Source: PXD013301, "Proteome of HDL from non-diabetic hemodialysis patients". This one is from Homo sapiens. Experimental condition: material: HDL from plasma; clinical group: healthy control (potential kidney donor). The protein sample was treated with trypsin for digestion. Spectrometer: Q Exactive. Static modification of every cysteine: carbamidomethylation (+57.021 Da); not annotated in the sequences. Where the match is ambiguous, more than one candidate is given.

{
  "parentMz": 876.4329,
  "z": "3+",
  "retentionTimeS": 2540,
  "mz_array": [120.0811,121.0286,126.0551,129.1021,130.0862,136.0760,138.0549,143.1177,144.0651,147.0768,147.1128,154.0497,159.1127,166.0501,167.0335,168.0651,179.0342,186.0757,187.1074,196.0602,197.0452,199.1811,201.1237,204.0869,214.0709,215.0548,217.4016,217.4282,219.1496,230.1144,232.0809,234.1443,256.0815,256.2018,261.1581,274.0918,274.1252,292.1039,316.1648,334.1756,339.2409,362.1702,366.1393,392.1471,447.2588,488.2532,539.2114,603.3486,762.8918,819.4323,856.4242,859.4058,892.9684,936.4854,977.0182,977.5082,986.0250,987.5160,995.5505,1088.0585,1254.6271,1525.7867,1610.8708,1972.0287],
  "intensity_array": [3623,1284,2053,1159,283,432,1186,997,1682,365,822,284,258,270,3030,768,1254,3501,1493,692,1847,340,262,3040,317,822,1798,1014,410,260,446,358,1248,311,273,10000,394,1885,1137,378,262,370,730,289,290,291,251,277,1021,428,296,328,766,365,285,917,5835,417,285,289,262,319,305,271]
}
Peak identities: 147.0768 [y1+ +Q], 362.1702 [y3+ +NT], 603.3486 [y5+ +KL], 995.5505 [y8+ +YTK], 762.8918 [y13++], 819.4323 [y14++ +L], 892.9684 [y15++ +F], 936.4854 [y16++ +S], 187.1074 [b2+ +VS], 334.1756 [b3+ +F], 447.2588 [b4+ +L], 230.1144 [y2-H2O+], 316.1648 [b3-H2O+], 159.1127 [a2+], 138.0549 [oxonium HexNAc fragment], 144.0651 [oxonium HexNAc fragment], 168.0651 [oxonium HexNAc-2H2O], 186.0757 [oxonium HexNAc-H2O], 204.0869 [oxonium HexNAc], 274.0918 [oxonium NeuAc-H2O], 292.1039 [oxonium NeuAc], 366.1393 [oxonium HexHexNAc], 986.0250 [Y0++], 201.1237 [LS internal], 261.1581 [FL internal], 120.0811 [imm F], 136.0760 [imm Y]
Peptide: VSFLSALEEYTKKLNTQ and O-linked sugar of composition HexNAc1Hex1NeuAc1 (+656.228 Da), position not fixed by the fragments
Match confidence: good, 90%